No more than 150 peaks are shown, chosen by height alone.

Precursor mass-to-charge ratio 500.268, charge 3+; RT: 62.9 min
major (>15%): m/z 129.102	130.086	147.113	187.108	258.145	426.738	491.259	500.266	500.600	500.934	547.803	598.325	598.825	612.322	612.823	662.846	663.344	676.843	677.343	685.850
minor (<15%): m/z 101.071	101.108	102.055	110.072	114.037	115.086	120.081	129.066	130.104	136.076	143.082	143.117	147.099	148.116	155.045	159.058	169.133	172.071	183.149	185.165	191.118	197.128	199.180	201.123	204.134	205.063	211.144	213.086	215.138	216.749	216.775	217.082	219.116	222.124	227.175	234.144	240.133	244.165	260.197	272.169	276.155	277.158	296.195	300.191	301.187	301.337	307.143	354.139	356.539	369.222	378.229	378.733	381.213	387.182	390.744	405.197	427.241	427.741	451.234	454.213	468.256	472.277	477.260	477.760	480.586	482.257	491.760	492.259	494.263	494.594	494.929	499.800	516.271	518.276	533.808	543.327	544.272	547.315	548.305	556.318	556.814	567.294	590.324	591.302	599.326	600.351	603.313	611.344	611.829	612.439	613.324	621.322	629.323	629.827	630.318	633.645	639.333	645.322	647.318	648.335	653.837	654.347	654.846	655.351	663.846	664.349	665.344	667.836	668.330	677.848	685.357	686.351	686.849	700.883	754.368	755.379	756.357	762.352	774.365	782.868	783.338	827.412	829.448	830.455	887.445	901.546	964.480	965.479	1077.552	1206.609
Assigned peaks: y(1) +K 147.113, y(2) +E 276.155, y(3) +E 405.197, y(4) +I 518.276, y(5) +E 647.318, y(6) +D 762.352, y(8)(2+) +LR 516.271, b(4) 468.256, b(6)(2+) +LR 369.222, b(7)(2+) +D 426.738, b(8)(2+) +E 491.259, b(9)(2+) +I 547.803, b(10)(2+) +E 612.322, b(11)(2+) +E 676.843, y(1)-H2O 129.102, y(1)-NH3 130.086, y(2)-H2O 258.145, b(4)-NH3 451.234, b(8)-NH3 964.480, b(8)-H2O(2+) 482.257, b(10)-NH3 1206.609, b(10)-H2O(2+) 603.313, b(11)-H2O(2+) 667.836, b(11)-NH3(2+) 668.330, a(2) 197.128, prec-H2O(3+) 494.263, prec(3+) 500.266, int. LS 201.123, imm Q 101.071, imm K 101.108, imm E 102.055, y(1)-H2O isotope 130.104, y(1) isotope 148.116, y(2) isotope 277.158, b(7)(2+) isotope 427.241, b(7)(2+) 2nd isotope 427.741, b(8)(2+) isotope 491.760, b(8)(2+) 2nd isotope 492.259, prec-H2O(3+) isotope 494.594, prec-H2O(3+) 2nd isotope 494.929, prec(3+) isotope 500.600, prec(3+) 2nd isotope 500.934, b(9)(2+) isotope 548.305, b(10)(2+) isotope 612.823, b(10)(2+) 2nd isotope 613.324, b(11)(2+) isotope 677.343, b(11)(2+) 2nd isotope 677.848, b(8)-NH3 isotope 965.479
Peptide call: [Gln->pyro-Glu]-QLSRLRDEIEEK, probability 0.99
Modified residues: cyclisation to pyroglutamate on the N-terminus | Formula: C63H107N19O23 | Theoretical neutral mass: 1497.7787 Da | Explained intensity: 59% | Measured neutral mass: 1497.782 Da | Stretches of unproven order: Q1-R4, L5-R6

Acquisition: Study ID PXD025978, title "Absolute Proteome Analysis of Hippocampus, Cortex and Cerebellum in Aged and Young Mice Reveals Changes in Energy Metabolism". In terms of species, the sample is from Mus musculus. Recorded for this sample: strain: C57BL/10J; extract: SDS lysate, MED FASP LysC and trypsin digest. enzyme=trypsin. Acquisition: HCD on Q Exactive HF.